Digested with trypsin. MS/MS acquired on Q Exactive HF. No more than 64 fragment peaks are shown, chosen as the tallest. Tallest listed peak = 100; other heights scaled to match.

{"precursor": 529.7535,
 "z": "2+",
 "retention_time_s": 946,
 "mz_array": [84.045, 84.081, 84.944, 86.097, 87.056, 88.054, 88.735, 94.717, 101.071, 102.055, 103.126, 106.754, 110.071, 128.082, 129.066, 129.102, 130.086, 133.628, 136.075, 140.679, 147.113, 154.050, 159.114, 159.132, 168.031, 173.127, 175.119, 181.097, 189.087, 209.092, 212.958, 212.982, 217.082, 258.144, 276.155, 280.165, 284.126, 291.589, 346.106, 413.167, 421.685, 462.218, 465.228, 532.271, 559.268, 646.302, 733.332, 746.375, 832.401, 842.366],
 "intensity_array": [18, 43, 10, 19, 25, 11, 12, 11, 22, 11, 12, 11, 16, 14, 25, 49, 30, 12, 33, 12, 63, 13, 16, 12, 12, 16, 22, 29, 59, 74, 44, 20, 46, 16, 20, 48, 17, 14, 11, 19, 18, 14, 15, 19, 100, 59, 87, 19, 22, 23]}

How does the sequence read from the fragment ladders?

Precursor m/z 529.7535, charge 2+, neutral mass 1057.492 Da.

y-ion series, C-terminus onward, starting at 19.018 (water plus a proton):
y1 147.113: +128.095 = K
y2 276.155: +129.042 = E
y ion 462.218: +186.063 = possibly W, or A + D, or E + G
y ion 559.268: +97.050 = P
y ion 646.302: +87.034 = S
y ion 733.332: +87.030 = S
y ion 832.401: +99.069 = V
From: last y ion; to: whole peptide (MH+); difference: 226.10 = possibly E + P

Sequence with mass gaps: (226.10 Da)VSSP(186.063 Da)EK.

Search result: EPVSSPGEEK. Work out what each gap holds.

EP accounts for the 226.10 gap (calc. 226.095).
GE accounts for the 186.063 gap (calc. 186.064).
Whole peptide: calculated 1057.493 Da, measured 1057.492.

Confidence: confident, 99%
Interpreted peaks: 84.05 is imm E-H2O | 84.08 is imm K-NH3 | 102.06 is a1+ | 129.10 is y1-H2O+ | 130.09 is y1-NH3+ | 147.11 is y1+ | 209.09 is b2-H2O+ | 258.14 is y2-H2O+ | 276.16 is y2+ | 413.17 is PGEE internal | 462.22 is y4+ | 465.23 is y9++ | 559.27 is y5+ | 646.30 is y6+ | 733.33 is y7+ | 832.40 is y8+